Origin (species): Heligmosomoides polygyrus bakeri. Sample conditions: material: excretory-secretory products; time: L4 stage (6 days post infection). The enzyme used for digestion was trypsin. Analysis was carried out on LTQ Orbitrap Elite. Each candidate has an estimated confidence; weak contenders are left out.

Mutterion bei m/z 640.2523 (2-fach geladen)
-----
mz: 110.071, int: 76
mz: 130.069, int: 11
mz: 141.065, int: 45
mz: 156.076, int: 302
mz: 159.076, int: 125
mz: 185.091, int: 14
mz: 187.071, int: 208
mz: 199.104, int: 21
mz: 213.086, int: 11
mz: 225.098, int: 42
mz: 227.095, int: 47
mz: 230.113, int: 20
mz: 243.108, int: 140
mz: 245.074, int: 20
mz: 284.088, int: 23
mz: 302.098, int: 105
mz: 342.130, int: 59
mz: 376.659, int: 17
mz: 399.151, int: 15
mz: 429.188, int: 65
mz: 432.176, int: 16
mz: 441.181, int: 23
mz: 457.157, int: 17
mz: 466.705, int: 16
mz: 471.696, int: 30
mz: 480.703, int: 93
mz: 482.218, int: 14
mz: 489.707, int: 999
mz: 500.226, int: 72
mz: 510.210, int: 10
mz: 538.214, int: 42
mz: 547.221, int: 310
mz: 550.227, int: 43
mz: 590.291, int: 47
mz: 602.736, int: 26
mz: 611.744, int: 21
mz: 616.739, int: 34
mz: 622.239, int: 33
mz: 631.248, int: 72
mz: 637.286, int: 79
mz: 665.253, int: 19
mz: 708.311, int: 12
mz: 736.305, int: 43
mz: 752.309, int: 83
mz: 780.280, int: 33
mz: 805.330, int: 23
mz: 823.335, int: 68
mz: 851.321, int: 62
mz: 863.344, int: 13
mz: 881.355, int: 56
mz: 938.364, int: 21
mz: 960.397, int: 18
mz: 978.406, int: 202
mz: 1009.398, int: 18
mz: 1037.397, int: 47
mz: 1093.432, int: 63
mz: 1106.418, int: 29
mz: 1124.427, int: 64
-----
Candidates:
#1 GEDPEDHAWSH (0.99)
Modifications: none; Chemical formula: C54H70N16O21; Share of listed intensity explained: 89%; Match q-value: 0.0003
Marked peaks: 110.071 Imm-H; 156.076 y1; 159.076 a2; 185.091 int. DP-CO; 187.071 b2; 213.086 int. DP; 225.098 y2-H2O; 243.108 y2; 284.088 b3-H2O; 302.098 b3; 342.130 int. EDP; 376.659 y6^2+; 399.151 b4; 429.188 y3; 432.176 y7-H2O^2+; 441.181 y7^2+; 457.157 int. DPED; 480.703 y8-H2O^2+; 482.218 y4-H2O; 489.707 y8^2+; 500.226 y4; 510.210 int. DHAW; 538.214 y9-H2O^2+; 547.221 y9^2+; 550.227 int. PEDHA; 602.736 y10-H2O^2+; 611.744 y10^2+; 631.248 precursor-H2O^2+; 637.286 y5; 736.305 int. PEDHAW; 752.309 y6; 780.280 b7; 851.321 b8; 863.344 y7-H2O; 881.355 y7; 960.397 y8-H2O; 978.406 y8; 1009.398 a9; 1037.397 b9; 1093.432 y9; 1106.418 b10-H2O; 1124.427 b10